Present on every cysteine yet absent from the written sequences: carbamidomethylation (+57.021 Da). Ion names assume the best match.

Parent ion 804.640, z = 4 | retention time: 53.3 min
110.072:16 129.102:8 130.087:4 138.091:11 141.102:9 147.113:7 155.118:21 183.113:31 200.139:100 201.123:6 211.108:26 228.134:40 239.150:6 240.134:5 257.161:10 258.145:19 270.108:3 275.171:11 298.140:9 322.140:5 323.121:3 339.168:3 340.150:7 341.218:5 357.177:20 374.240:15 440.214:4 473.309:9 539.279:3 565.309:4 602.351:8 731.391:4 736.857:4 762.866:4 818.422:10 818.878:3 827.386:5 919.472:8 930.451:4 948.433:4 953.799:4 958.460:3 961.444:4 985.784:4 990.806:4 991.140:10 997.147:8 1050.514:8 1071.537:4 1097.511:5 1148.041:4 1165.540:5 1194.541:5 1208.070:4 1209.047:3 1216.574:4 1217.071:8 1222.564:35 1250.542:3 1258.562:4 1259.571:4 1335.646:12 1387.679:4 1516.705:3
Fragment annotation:
ion	m/z
y1	147.113
y2	275.171
y2++	138.091
y3	374.240
y4	473.309
y5	602.351
y6	731.391
y7	818.422
y8	919.472
y9	1050.514
y10	1165.540
y11	1222.564
y12	1335.646
y13++	736.857
y19++	1097.511
y20++	1148.041
y21++	1216.574
y26+++	953.799
b2	228.134
b3	357.177
y1-H2O	129.102
y1-NH3	130.087
y2-H2O	257.161
y2-NH3	258.145
b2-NH3	211.108
b3-H2O	339.168
b3-NH3	340.150
a2	200.139
int SL-H2O	183.113
int SL	201.123
imm. H	110.072
y21++ 13C	1217.071
Matches:
#1 NLEASLGVHTYELAMNHLGDMTSEEVVQK [0.99]
Matched intensity: 74%
Backbone bonds with an ion: 18 of 28
Neutral mass: 3214.531 Da
Residues the ladder does not order: N1-L2, A4-V8, Y11-N16

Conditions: In terms of species, the sample is from Homo sapiens. Dissociation method: HCD.